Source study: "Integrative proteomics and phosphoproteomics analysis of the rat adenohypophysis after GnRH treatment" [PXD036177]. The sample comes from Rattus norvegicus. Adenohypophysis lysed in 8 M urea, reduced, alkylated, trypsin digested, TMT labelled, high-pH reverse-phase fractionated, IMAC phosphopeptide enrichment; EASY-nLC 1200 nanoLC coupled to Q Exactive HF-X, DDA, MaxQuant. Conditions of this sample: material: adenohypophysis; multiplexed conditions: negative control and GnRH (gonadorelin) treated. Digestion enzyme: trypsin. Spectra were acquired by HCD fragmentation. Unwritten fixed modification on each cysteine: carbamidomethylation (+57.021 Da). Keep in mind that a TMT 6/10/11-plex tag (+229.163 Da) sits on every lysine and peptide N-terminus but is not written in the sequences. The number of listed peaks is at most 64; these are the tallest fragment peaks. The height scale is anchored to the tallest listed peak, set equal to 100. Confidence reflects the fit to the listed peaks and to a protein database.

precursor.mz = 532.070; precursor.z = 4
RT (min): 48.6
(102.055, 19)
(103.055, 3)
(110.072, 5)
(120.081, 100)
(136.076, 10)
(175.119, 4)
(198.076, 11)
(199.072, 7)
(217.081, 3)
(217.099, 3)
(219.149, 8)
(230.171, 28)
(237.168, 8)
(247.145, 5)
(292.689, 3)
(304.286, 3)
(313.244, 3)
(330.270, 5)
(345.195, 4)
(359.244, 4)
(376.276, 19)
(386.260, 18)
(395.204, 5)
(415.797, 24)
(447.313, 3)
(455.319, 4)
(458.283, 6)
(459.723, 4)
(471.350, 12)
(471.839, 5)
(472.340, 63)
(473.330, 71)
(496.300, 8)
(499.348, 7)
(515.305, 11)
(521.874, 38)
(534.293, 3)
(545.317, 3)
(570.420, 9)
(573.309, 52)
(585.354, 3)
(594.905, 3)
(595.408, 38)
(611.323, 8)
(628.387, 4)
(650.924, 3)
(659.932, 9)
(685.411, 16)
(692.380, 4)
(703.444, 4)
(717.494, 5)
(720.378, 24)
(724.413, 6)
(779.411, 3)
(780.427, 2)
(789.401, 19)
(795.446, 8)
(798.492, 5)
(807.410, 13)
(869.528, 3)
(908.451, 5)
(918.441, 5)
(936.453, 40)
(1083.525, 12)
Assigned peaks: y1 +K (376.276) | y2 +P (473.330) | y2^2+ (237.168) | y3^2+ +K (415.797) | y4^2+ +I (472.340) | y5^2+ +V (521.874) | y6^2+ +F (595.408) | y7^2+ +E (659.932) | y8^2+ +S (703.444) | b1 +D (345.195) | b2 +L (458.283) | b3 +D (573.309) | b4 +F (720.378) | b5 +S (807.410) | b6 +E (936.453) | b7 +F (1083.525) | y2-H2O (455.319) | y7-H2O^2+ (650.924) | b5-H2O (789.401) | b6-H2O (918.441) | a3 (545.317) | a4 (692.380) | a5 (779.411) | SE-H2O internal (199.072) | SE internal (217.081) | FV-CO internal (219.149) | FV internal (247.145) | IK internal (471.350) | VIK internal (570.420) | Imm-E (102.055) | Imm-F (120.081) | whole tag (230.171)
Sequence: DLDFSEFVIKPK
Reliability: firm, 99%
Modifications: only the fixed ones
Calculated mass: 2124.2439 Da
Intensity explained: 78%
Bond coverage: 11 of 11
Protein: Ubiquitin carboxyl-terminal hydrolase 11 (Usp11, Q5D006)
Location: 810-821
Taxon: Rattus norvegicus
Precursor neutral mass: 2124.251 Da
Residues the ladder does not order: none